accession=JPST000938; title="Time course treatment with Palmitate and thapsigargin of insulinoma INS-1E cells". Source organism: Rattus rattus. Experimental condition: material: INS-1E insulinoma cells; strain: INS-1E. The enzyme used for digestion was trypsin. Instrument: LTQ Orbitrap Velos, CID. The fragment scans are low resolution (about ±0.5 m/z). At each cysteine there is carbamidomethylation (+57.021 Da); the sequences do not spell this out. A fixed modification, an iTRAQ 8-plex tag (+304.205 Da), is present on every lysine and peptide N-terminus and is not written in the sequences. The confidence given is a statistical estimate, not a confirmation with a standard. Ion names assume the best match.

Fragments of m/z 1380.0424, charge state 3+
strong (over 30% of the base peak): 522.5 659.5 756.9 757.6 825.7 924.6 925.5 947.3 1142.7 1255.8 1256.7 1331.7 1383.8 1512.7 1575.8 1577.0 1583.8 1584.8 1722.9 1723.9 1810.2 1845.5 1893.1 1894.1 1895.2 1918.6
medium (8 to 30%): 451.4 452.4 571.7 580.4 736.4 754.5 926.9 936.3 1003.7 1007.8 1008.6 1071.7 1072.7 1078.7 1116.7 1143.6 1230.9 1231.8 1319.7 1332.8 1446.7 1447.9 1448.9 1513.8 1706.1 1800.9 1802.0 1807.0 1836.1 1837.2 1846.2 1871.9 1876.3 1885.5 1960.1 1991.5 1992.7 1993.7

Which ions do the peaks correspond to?
451.4	y1
522.5	y2
659.5	y3
1003.7	y6
1116.7	y7
1230.9	y8
1331.7	y9
1575.8	y11
1722.9	y12
1836.1	y13
1893.1	y14
947.3	y14(2+)
580.4	b2
754.5	b4
924.6	b6
1071.7	b7
1142.7	b8
1255.8	b9
1383.8	b10
1512.7	b11
1583.8	b12
936.3	b15(2+)
736.4	b4-H2O
756.9	y17(3+) or b11(2+)
825.7	y5-H2O or b5
925.5	b6 isotope
1143.6	b8 isotope
1231.8	y8 isotope
1256.7	b9 isotope
1332.8	y9 isotope
1513.8	b11 isotope
1577.0	y11 isotope
1584.8	b12 isotope
1723.9	y12 isotope
1837.2	y13 isotope
1894.1	y14 isotope

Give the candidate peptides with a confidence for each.
FQSSAVM[+15.9949]ALQEASEAYLVGLFEDTNLCAIHAK
Estimated confidence: very high, 99%
Close rivals: none found

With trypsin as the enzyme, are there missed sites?
No missed sites.

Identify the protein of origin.
Histone H3 (H3c13, A6KLN8, Rattus norvegicus), residues 85 to 116.